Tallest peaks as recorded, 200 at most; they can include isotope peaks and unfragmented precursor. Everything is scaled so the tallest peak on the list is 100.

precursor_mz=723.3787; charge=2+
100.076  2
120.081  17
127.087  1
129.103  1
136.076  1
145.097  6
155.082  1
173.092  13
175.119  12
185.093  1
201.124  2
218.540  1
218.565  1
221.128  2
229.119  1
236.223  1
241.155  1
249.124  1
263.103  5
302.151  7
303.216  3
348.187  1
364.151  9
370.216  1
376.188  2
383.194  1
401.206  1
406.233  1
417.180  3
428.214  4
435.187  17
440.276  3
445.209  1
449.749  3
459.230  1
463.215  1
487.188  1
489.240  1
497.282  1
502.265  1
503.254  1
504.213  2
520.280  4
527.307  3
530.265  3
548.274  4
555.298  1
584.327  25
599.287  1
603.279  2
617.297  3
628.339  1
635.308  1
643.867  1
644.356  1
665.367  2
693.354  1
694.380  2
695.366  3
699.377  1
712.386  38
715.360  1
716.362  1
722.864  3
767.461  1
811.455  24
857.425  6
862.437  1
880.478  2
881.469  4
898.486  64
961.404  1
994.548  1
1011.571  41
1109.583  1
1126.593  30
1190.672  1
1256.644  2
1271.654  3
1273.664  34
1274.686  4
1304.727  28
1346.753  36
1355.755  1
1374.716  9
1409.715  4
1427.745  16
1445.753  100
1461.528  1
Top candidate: ATFDLSVQGSHKR
P(correct): 99%
PTMs: none | Calculated monoisotopic mass: 1444.7423 Da | Mass error: +0.4 ppm | Explained intensity: 79% | Bond coverage: 12 of 12 | Order not fixed by the main ion series: none
Assigned peaks: 120.08 immonium F, 145.10 a2, 155.08 b2-H2O, 173.09 b2, 175.12 y1, 201.12 int LS, 221.13 int TF-CO, 229.12 int DL, 249.12 int TF, 263.10 int FD, 302.15 b3-H2O, 303.22 y2, 348.19 y6-NH3²⁺, 364.15 int TFD, 376.19 int FDL, 406.23 y7²⁺, 417.18 b4-H2O, 435.19 b4, 440.28 y3, 449.75 y8²⁺, 497.28 y9-H2O²⁺, 520.28 a5, 527.31 y4, 530.27 b5-H2O, 548.27 b5, 555.30 y10-NH3²⁺, 584.33 y5, 617.30 b6-H2O, 628.34 y11-H2O²⁺, 635.31 b6, 694.38 y6-H2O, 695.37 y6-NH3, 712.39 y6, 811.46 y7, 862.44 b8, 880.48 y8-H2O, 881.47 y8-NH3, 898.49 y8, 994.55 y9-NH3, 1011.57 y9, 1109.58 y10-NH3, 1126.59 y10, 1256.64 y11-NH3, 1271.65 b12, 1273.66 y11, 1374.72 y12, 1445.75 p

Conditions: The sample was sourced from Homo sapiens. Conditions of this sample: extract: MHC class I immunoprecipitated peptides. No digest: the peptides were measured without adding a protease. Recorded on orbitrap.